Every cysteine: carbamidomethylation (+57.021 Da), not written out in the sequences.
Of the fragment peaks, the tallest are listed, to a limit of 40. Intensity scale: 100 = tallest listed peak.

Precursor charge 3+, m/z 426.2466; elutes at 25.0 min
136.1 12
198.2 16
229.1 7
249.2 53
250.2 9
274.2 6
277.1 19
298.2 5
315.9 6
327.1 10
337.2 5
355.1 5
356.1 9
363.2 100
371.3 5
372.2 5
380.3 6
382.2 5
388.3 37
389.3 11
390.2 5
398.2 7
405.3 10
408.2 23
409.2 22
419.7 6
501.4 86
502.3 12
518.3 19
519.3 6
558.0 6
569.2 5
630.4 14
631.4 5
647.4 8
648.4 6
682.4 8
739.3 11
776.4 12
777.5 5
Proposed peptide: KYILEIENVR
Assignment confidence: 0.90
Runners-up: KYILEEINVR, 0.10
The order of two neighbouring residues is in doubt.
Monoisotopic mass: 1275.7187 Da
Share of listed intensity explained: 35%
Backbone bonds with an ion: 4 of 9
Protein match: EF-hand calcium-binding domain-containing protein 5 (EFCAB5, A4FU69)
Protein's organism: Homo sapiens
Peak assignments for the first candidate: 388.3 (y3 +NVR), 630.4 (y5 +IE), 380.3 (y6²⁺ +E), 405.3 (b3 +KYI), 518.3 (b4 +L), 647.4 (b5 +E), 501.4 (b4-NH3), 136.1 (imm Y), 389.3 (y3 isotope), 519.3 (b4 isotope), 631.4 (y5 isotope)

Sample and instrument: Sample from Homo sapiens. Enzymatic digestion was performed using trypsin. For these measurements the instrument was Orbitrap Fusion Lumos. Fragment masses are of low resolution, good to about 0.5 m/z.